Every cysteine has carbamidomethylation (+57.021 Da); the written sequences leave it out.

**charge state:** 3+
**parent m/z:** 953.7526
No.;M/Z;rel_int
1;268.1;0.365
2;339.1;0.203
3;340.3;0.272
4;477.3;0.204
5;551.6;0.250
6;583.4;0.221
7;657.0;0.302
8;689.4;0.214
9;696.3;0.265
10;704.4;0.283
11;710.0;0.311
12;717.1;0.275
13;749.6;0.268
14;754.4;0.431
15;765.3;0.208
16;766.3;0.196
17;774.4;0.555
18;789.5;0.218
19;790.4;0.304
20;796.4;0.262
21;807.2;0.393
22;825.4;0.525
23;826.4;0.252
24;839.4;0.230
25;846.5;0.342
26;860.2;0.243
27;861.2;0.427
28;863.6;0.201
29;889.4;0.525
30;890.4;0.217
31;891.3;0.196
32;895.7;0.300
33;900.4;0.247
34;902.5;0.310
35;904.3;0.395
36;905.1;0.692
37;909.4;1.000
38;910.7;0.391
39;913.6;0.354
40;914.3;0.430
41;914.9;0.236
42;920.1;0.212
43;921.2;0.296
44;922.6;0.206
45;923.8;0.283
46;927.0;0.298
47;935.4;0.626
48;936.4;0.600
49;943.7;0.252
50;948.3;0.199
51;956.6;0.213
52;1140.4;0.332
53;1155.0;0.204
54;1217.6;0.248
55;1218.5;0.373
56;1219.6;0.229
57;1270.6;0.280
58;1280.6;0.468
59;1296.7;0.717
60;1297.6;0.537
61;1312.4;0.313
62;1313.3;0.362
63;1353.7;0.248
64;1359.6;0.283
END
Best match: VR(+10)EEGDEEGEGDEAEDEEQR(+10)GPELK(+8)
Probability correct: 99%
Other contenders: none
Calculated monoisotopic mass: 2858.2320 Da
Error: +1.4 ppm
Bonds covered: 11 of 24
Taxon: Homo sapiens
Precursor neutral mass: 2858.236 Da
Order not shown by the fragments: V1-D6, E8-E10, G11-D12, A14-E15, D16-E17, E18-R20, P22-E23
Labelled peaks: 268.1 -> y2, 657.0 -> b12++, 696.3 -> b6, 710.0 -> y12++, 765.3 -> y13-H2O++, 774.4 -> y13++, 789.5 -> b21+++, 825.4 -> b7, 826.4 -> b7 isotope, 902.5 -> b24+++, 943.7 -> b17++, 1140.4 -> b10, 1155.0 -> b20++, 1218.5 -> y10, 1219.6 -> y10 isotope, 1296.7 -> b23++, 1312.4 -> b12

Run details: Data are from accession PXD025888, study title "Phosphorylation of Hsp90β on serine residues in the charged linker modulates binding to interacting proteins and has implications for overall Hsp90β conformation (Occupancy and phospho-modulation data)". Species of origin: Homo sapiens. Note that the instrument was Orbitrap Fusion. Low-resolution MS/MS; allow 0.5 m/z on fragment masses.